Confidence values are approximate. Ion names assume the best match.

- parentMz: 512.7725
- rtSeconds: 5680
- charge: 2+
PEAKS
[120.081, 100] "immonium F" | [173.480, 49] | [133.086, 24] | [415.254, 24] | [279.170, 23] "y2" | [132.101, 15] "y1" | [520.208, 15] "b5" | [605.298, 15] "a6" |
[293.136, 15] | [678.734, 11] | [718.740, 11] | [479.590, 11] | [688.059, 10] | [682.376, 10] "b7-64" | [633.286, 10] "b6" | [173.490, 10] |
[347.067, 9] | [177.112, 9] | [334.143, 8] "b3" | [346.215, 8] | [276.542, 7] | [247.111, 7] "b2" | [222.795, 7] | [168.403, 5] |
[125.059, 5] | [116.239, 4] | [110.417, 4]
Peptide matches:
1) M[Oxidation]VSEGIIFL (99%)
Molecular formula: C47H77N9O14S; Calculated monoisotopic mass: 1023.5311 Da; Matched intensity: 48%; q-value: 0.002; Source protein: DNA replication licensing factor MCM3 (MCM3, P25205); Organism: Homo sapiens; Residues the ladder does not order: M1-V2, E4-G5

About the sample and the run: The sample was obtained from Homo sapiens. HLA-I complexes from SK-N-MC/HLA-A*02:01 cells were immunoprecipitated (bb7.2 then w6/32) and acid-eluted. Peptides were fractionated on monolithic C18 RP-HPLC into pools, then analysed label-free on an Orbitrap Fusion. Sample details: run type: fraction series; strain: SK-N-MC expressing HLA-A*02:01; material: cells; health: Ewing sarcoma; treatment: untreated; extract: HLA class I peptides (bb7.2 immunoprecipitation); fraction: 8. Sample preparation did not include digestion with a protease. Acquired on Orbitrap Fusion.